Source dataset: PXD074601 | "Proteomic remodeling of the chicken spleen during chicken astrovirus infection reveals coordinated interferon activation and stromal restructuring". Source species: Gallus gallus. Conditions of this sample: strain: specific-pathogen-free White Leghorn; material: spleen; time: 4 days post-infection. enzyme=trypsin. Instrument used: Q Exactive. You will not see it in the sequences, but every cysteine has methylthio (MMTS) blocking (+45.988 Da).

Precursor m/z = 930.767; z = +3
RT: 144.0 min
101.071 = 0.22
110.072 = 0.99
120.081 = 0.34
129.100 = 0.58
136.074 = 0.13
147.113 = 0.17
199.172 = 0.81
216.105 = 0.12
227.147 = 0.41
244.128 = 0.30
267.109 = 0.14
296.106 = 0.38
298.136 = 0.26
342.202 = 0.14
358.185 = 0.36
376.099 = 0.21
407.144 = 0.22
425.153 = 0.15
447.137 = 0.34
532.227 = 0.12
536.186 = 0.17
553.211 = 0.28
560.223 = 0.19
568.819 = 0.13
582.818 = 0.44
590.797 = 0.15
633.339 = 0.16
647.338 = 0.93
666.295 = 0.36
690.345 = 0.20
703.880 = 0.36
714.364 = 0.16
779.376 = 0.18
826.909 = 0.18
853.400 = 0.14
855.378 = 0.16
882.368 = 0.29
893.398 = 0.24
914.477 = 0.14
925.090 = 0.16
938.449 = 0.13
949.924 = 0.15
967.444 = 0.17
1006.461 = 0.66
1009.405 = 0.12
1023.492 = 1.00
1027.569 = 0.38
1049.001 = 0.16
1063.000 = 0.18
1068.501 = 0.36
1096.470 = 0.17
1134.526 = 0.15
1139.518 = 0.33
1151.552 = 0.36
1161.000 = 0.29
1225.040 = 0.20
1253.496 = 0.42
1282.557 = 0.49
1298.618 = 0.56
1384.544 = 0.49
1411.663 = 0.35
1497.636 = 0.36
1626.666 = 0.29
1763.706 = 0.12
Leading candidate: LLDKEDVTLHELMDEDDILQECK 0.99
Modifications: only the fixed ones; Calculated mass: 2789.2809 Da; Bonds covered: 18 of 22; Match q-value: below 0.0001; Species: Gallus gallus
Fragment ions: [(147.113, "y1"), (296.106, "y2"), (425.153, "y3"), (553.211, "y4"), (666.295, "y5"), (779.376, "y6"), (1253.496, "y10"), (1384.544, "y11"), (1497.636, "y12"), (1626.666, "y13"), (1763.706, "y14"), (882.368, "y14++"), (1096.470, "y18++"), (1161.000, "y19++"), (1225.040, "y20++"), (1282.557, "y21++"), (855.378, "y21+++"), (342.202, "b3"), (714.364, "b6"), (914.477, "b8"), (1027.569, "b9"), (582.818, "b10++"), (647.338, "b11++"), (703.880, "b12++"), (826.909, "b14++"), (1006.461, "b17++"), (1063.000, "b18++"), (407.144, "y3-H2O"), (536.186, "y4-NH3"), (925.090, "prec-NH3+++"), (244.128, "internal DK"), (267.109, "internal HE"), (101.071, "imm. Q"), (110.072, "imm. H")]